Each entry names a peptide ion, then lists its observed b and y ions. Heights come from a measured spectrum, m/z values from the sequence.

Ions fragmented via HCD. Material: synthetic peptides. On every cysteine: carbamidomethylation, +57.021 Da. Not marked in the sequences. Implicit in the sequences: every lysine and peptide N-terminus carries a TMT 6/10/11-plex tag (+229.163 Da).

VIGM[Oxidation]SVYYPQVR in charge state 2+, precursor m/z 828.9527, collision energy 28
[1328.667, 7] [y11]
[1215.583, 7] [y10]
[1158.607, 13] [b8]
[1011.526, 13] [y8]
[995.543, 13] [b7]
[924.494, 12] [y7]
[832.480, 11] [b6]
[825.425, 17] [y6]
[733.412, 4] [b5]
[662.362, 12] [y5]
[442.323, 42] [b2]
[329.239, 100] [b1]
[274.187, 5] [y2]
[175.119, 33] [y1]

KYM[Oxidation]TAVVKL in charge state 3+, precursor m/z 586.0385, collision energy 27
[859.581, 12] [y6]
[758.534, 31] [y5]
[687.497, 33] [y4]
[634.378, 54] [b7^2+]
[588.428, 58] [y3]
[585.344, 88] [y8^2+]
[584.844, 100] [b6^2+]
[535.309, 69] [b5^2+]
[499.791, 35] [b4^2+]
[489.360, 27] [y2]
[449.267, 25] [b3^2+]
[375.749, 24] [b2^2+]
[294.718, 7] [y3^2+]
[294.218, 17] [b1^2+]

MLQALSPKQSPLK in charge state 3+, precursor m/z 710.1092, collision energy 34
[884.558, 20] [y12^2+]
[873.507, 20] [b6]
[828.016, 20] [y11^2+]
[786.474, 20] [b5]
[771.958, 20] [b10^2+]
[763.987, 20] [y10^2+]
[728.469, 40] [y9^2+]
[671.927, 40] [y8^2+]
[664.412, 20] [b8^2+]
[628.411, 100] [y7^2+]
[602.353, 20] [b3]
[586.413, 40] [y3]
[474.295, 40] [b2]
[376.276, 40] [y1]
[361.211, 40] [b1]

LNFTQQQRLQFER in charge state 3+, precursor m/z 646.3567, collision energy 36
[1089.589, 7] [b7]
[961.530, 13] [b6]
[881.976, 67] [b12^2+]
[833.472, 23] [b5]
[817.454, 17] [b11^2+]
[797.908, 34] [y12^2+]
[743.920, 40] [b10^2+]
[740.886, 8] [y11^2+]
[705.413, 33] [b4]
[692.373, 28] [y5]
[679.891, 9] [b9^2+]
[667.352, 5] [y10^2+]
[623.349, 22] [b8^2+]
[616.828, 5] [y9^2+]
[604.366, 43] [b3]
[579.289, 18] [y4]
[488.770, 4] [y7^2+]
[457.297, 41] [b2]
[451.230, 14] [y3]
[424.741, 2] [y6^2+]
[343.254, 24] [b1]
[304.162, 8] [y2]
[226.119, 3] [y3^2+]
[175.119, 100] [y1]

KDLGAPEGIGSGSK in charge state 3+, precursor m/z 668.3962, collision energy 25
[1301.726, 11] [y12]
[1188.642, 4] [y11]
[1169.693, 3] [b7]
[1131.621, 2] [y10]
[1060.584, 20] [y9]
[963.531, 4] [y8]
[943.598, 27] [b5]
[834.488, 18] [y7]
[815.539, 1] [b3]
[777.467, 6] [y6]
[770.940, 7] [b12^2+]
[742.430, 19] [b11^2+]
[698.914, 27] [b10^2+]
[670.403, 72] [b9^2+]
[664.383, 58] [y5]
[613.861, 53] [b8^2+]
[607.361, 26] [y4]
[594.825, 2] [y11^2+]
[587.428, 2] [b1]
[585.350, 64] [b7^2+]
[530.795, 100] [y9^2+]
[520.829, 12] [b6^2+]
[520.329, 32] [y3]
[472.302, 97] [b5^2+]
[463.308, 10] [y2]
[436.784, 13] [b4^2+]
[417.748, 4] [y7^2+]
[408.273, 16] [b3^2+]
[389.237, 4] [y6^2+]
[376.276, 11] [y1]
[351.731, 76] [b2^2+]
[332.695, 2] [y5^2+]
[294.218, 3] [b1^2+]

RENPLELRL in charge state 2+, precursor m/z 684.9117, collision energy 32
[983.552, 13] [y8]
[968.536, 61] [b6]
[854.509, 9] [y7]
[740.466, 13] [y6]
[629.357, 13] [b3]
[619.364, 65] [b8^2+]
[541.314, 4] [b7^2+]
[515.314, 9] [b2]
[484.772, 13] [b6^2+]
[401.287, 100] [y3]
[386.271, 13] [b1]
[288.203, 17] [y2]

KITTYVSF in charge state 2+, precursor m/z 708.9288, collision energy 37
[1164.739, 3] [b6]
[1065.671, 13] [b5]
[902.608, 12] [b4]
[801.560, 7] [b3]
[700.512, 5] [b2]
[626.389, 19] [b7^2+]
[587.428, 10] [b1]
[582.873, 42] [b6^2+]
[533.339, 100] [b5^2+]
[451.807, 70] [b4^2+]
[253.118, 14] [y2]
[166.086, 10] [y1]

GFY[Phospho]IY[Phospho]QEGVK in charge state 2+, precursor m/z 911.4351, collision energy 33
[1446.594, 16] [b9]
[1388.610, 6] [y8]
[1290.505, 15] [b7]
[1161.462, 9] [b6]
[1145.581, 7] [y7]
[1033.403, 6] [b5]
[1032.496, 15] [y6]
[790.374, 18] [b4]
[789.467, 9] [y5]
[677.290, 20] [b3]
[661.408, 13] [y4]
[532.366, 43] [y3]
[475.344, 10] [y2]
[434.260, 27] [b2]
[376.276, 100] [y1]
[287.192, 20] [b1]